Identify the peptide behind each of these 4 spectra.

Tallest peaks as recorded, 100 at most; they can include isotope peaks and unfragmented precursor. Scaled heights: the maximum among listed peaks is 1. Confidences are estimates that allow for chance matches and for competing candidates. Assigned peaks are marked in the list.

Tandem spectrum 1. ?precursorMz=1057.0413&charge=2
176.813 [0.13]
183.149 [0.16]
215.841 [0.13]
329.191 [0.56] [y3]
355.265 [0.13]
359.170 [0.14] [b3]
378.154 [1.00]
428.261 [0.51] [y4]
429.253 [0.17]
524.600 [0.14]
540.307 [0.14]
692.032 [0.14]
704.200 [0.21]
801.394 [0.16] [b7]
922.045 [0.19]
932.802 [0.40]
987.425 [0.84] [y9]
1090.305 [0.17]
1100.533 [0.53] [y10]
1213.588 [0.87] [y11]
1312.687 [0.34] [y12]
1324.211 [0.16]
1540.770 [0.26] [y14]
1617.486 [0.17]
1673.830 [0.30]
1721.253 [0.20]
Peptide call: NFPLTEVVILADEEDVPGR
Conf.: 0.90
Also possible: none

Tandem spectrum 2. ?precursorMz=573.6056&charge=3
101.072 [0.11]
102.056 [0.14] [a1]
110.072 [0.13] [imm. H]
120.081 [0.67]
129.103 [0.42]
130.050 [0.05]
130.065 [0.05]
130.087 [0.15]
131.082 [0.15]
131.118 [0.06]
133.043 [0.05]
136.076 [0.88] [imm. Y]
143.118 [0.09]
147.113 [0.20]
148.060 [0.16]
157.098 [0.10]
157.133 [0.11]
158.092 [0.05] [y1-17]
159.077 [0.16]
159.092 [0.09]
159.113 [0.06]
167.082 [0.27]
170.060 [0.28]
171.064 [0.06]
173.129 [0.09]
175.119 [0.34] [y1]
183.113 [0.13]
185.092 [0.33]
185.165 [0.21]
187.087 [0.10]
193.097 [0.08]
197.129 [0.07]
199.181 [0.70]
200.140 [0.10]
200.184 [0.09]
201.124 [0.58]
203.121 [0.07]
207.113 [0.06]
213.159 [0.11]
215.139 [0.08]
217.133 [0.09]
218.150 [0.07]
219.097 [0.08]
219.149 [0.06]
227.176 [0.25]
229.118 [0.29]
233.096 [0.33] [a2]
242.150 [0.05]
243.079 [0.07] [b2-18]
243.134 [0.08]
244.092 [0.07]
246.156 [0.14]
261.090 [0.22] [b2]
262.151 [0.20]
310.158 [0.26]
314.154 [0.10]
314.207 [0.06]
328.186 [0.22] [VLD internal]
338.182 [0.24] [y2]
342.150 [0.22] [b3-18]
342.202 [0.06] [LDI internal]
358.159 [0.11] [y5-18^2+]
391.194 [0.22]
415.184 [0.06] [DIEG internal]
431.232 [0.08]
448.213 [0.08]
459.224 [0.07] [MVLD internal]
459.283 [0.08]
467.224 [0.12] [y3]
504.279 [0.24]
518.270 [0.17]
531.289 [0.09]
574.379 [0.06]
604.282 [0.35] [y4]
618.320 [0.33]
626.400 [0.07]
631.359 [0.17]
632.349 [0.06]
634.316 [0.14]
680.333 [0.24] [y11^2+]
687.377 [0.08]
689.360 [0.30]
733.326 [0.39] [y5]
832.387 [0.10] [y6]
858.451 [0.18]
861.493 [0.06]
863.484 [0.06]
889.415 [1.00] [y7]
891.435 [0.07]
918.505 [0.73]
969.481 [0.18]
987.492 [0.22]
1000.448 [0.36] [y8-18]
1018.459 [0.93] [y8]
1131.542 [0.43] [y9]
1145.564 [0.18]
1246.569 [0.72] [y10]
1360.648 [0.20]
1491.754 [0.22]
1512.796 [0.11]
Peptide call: EMVLDIEGVEHEYR
Conf.: 0.99
Also possible: none

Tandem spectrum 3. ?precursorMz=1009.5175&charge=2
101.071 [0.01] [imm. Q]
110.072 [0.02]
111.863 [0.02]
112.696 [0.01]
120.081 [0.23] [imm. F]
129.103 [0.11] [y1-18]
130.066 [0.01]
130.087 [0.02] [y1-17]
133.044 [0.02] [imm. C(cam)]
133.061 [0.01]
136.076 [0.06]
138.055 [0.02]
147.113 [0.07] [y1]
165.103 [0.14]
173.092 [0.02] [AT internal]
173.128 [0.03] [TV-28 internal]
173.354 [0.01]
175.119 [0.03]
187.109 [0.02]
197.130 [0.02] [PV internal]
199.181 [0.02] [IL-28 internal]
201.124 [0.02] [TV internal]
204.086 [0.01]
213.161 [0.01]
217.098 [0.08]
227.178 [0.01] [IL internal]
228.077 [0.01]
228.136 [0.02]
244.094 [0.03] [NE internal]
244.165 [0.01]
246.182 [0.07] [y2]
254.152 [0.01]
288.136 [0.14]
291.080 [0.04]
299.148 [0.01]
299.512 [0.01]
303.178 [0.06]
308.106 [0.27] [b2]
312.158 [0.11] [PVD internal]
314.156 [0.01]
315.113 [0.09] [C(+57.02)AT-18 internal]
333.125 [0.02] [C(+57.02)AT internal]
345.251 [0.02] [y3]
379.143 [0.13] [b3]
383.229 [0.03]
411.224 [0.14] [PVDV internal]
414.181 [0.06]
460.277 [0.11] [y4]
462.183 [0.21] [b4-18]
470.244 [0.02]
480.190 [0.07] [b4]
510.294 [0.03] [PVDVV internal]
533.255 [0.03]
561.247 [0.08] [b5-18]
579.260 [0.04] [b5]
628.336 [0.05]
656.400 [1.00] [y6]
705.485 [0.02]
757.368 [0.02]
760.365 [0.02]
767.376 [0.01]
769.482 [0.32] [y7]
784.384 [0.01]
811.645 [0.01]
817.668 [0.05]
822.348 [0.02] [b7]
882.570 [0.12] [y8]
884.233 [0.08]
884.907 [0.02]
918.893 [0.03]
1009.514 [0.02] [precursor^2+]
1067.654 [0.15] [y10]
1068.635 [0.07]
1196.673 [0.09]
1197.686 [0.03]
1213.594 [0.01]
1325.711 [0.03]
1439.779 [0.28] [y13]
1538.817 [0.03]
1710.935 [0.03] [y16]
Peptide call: FC(+57.02)ATVNEEGQILPVDVVK
Conf.: 0.99
Also possible: none

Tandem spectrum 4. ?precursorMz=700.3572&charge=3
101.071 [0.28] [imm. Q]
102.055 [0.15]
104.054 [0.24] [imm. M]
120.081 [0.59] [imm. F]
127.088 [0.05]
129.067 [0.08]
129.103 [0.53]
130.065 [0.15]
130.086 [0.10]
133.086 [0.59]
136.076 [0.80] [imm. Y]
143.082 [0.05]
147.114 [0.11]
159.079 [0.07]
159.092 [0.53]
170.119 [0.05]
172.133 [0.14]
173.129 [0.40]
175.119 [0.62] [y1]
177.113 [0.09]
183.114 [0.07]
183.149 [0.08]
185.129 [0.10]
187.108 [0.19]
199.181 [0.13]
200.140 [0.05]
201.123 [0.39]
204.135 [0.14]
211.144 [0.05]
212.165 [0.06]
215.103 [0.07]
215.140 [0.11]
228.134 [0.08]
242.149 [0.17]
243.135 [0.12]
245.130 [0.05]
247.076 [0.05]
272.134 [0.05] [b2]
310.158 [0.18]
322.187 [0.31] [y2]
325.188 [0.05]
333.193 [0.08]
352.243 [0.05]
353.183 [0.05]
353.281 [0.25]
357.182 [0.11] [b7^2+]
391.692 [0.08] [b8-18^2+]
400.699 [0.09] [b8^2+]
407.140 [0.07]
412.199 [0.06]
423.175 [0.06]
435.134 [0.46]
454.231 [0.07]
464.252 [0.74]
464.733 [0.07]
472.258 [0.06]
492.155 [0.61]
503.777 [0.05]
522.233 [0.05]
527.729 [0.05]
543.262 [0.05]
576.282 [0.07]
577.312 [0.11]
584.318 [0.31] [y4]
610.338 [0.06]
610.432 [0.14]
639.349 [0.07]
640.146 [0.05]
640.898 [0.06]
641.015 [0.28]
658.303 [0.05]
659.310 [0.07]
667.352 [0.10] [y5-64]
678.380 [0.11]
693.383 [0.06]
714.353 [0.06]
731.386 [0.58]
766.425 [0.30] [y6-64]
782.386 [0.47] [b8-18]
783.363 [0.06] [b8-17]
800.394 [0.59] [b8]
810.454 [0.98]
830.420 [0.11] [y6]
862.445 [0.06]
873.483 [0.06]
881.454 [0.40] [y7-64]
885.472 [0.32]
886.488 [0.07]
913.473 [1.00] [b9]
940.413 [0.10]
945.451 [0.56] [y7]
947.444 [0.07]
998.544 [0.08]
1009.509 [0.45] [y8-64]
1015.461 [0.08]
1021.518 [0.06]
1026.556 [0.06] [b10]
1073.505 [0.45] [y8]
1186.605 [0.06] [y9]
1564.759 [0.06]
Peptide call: DRPSSLGSLLQDVM(+15.99)YVFR
Conf.: 0.99
Also possible: none

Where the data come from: The sample comes from Trypanosoma brucei. Digestion was done with trypsin. Instrument: Q Exactive. Note that fragments of known charge are reported as if singly charged.